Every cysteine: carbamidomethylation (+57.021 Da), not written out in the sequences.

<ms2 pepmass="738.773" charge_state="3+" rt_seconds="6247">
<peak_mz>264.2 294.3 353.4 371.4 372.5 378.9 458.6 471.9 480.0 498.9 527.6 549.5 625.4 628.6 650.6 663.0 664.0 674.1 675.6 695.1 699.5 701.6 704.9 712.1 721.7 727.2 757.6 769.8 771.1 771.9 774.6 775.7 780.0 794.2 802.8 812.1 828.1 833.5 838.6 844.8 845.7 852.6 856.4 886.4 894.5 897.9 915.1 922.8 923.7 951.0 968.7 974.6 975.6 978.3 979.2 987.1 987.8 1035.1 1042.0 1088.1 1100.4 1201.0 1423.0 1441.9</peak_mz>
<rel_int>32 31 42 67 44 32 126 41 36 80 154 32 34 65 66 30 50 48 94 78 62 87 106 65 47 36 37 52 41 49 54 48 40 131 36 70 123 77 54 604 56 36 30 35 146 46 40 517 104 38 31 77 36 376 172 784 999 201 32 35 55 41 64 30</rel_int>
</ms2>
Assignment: LKEGVTATDLVLTVVQMLRK
Est. probability: 99%
Matched intensity: 48%
Cleavages seen: 9 of 19
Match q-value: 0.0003
Source protein: Aconitate hydratase (acnA, A0A8G2J1S1)
Protein's organism: Rhizobium leguminosarum
Neutral mass: 2213.297 Da
Interpreted peaks: y5 (675.6); y6 (774.6); y11++ (650.6); y14++ (794.2); y15++ (844.8); y16++ (894.5); y17++ (922.8); y18++ (987.1); b3 (371.4); b5 (527.6); b6 (628.6); b7 (699.5); b9++ (458.6); y6-NH3 (757.6); y18-H2O++ (978.3); b3-H2O (353.4)

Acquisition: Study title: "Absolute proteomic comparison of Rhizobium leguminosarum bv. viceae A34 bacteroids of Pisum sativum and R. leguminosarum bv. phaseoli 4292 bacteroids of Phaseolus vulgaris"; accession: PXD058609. The sample: material: root nodule bacteroids. Digestion enzyme: trypsin. Instrument: LTQ Orbitrap, CID. Expect fragment mass errors of up to 0.5 m/z.